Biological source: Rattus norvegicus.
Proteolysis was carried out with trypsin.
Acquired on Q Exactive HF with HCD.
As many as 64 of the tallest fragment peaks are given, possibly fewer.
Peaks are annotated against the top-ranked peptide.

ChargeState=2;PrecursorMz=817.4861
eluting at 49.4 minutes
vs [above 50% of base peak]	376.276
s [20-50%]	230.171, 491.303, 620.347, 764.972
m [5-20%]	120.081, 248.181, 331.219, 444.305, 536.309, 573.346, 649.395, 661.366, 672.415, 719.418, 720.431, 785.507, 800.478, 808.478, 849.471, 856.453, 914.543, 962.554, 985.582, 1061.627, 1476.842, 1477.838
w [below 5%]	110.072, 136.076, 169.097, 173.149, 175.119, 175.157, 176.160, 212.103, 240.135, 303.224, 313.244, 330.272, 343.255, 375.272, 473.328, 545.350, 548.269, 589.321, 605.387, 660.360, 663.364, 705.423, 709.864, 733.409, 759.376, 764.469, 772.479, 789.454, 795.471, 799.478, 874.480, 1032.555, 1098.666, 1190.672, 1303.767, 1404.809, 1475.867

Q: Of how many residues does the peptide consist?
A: 10 residues long.

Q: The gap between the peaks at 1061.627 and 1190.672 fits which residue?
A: The gap equals 129.045 and corresponds to glutamate (E), which has a residue mass of 129.043.

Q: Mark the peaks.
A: 376.276 (y1), 536.309 (y2), 649.395 (y3), 720.431 (y4), 849.471 (y5), 962.554 (y6), 1061.627 (y7), 1190.672 (y8), 1303.767 (y9), 331.219 (b1), 444.305 (b2), 573.346 (b3), 672.415 (b4), 785.507 (b5), 914.543 (b6), 985.582 (b7), 1098.666 (b8), 303.224 (a1), 545.350 (a3), 808.478 (precursor-H2O^2+), 230.171 (tag ion)

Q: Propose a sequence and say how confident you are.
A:
  (+229.16)-TLEVLEALC(+57.02)K(+229.16): confident

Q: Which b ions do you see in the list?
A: b1, b2, b3, b4, b5, b6, b7 and b8.